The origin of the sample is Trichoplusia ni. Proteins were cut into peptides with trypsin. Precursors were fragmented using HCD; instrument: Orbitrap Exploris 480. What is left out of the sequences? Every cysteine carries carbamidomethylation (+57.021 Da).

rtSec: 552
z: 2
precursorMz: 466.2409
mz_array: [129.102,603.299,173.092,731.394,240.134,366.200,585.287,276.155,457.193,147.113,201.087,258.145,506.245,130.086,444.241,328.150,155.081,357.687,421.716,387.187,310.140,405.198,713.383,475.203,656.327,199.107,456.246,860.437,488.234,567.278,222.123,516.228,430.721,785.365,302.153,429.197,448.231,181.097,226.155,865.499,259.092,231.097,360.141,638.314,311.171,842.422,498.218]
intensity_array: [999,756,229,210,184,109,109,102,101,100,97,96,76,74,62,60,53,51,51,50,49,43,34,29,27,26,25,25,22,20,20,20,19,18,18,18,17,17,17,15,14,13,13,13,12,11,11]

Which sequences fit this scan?
- AEKPTEEK, firm, 99%

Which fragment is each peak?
{"y1-H2O": 129.10, "y1-NH3": 130.09, "y1": 147.11, "a2": 173.09, "internal PT-H2O": 181.10, "internal PT": 199.11, "b2": 201.09, "internal KP": 226.16, "internal TE": 231.10, "y2-H2O": 258.15, "internal EE": 259.09, "y2": 276.16, "y5²⁺": 302.15, "internal PTE-H2O": 310.14, "b3-H2O": 311.17, "internal PTE": 328.15, "y6-NH3²⁺": 357.69, "internal TEE": 360.14, "y6²⁺": 366.20, "y3-H2O": 387.19, "y3": 405.20, "y7-H2O²⁺": 421.72, "y7²⁺": 430.72, "internal EKPT": 456.25, "internal PTEE": 457.19, "y4-H2O": 488.23, "y4": 506.25, "y5-H2O": 585.29, "y5": 603.30, "b6-H2O": 638.31, "b6": 656.33, "y6-H2O": 713.38, "y6": 731.39, "b7": 785.37, "y7-H2O": 842.42, "y7": 860.44}